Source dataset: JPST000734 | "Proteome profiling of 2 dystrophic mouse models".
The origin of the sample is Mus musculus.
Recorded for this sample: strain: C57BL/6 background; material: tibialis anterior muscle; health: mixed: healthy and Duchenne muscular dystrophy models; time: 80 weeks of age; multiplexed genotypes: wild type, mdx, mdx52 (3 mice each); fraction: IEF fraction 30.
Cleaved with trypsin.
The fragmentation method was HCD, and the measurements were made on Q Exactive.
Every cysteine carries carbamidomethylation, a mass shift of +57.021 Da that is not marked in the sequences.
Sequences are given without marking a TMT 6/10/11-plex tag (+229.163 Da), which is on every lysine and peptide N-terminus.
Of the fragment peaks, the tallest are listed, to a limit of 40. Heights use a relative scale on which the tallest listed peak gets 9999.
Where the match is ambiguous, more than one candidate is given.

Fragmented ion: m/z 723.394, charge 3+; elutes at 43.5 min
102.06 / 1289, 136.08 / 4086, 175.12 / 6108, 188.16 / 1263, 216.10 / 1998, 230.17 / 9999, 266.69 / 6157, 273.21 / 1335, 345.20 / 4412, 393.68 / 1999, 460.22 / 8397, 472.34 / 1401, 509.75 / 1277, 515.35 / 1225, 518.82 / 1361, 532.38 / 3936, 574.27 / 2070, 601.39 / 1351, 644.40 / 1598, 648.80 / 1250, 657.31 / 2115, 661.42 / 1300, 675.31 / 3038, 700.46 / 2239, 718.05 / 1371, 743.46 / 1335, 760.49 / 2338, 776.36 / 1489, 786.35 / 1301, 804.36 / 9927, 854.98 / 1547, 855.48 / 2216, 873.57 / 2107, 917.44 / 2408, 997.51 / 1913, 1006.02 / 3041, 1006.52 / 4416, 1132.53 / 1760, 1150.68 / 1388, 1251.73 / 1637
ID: DDGGTEITNYIVEKR
Probability correct: 99%
PTMs: only the fixed ones
Calculated monoisotopic mass: 2167.1527 Da
Matched intensity: 79%
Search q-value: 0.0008
Species: Mus musculus
Observed mass: 2167.160 Da
Order not shown by the fragments: none
Explained peaks: 175.12: y1 | 532.38: y2 | 266.69: y2 2+ | 661.42: y3 | 760.49: y4 | 873.57: y5 | 518.82: y6 2+ | 1150.68: y7 | 1251.73: y8 | 854.98: y13 2+ | 345.20: b1 | 460.22: b2 | 574.27: b4 | 675.31: b5 | 804.36: b6 | 917.44: b7 | 1132.53: b9 | 515.35: y2-NH3 | 644.40: y3-NH3 | 743.46: y4-NH3 | 657.31: b5-H2O | 786.35: b6-H2O | 776.36: a6 | 216.10: internal TN | 102.06: imm E | 136.08: imm Y | 230.17: tag ion | 855.48: y13 2+ 13C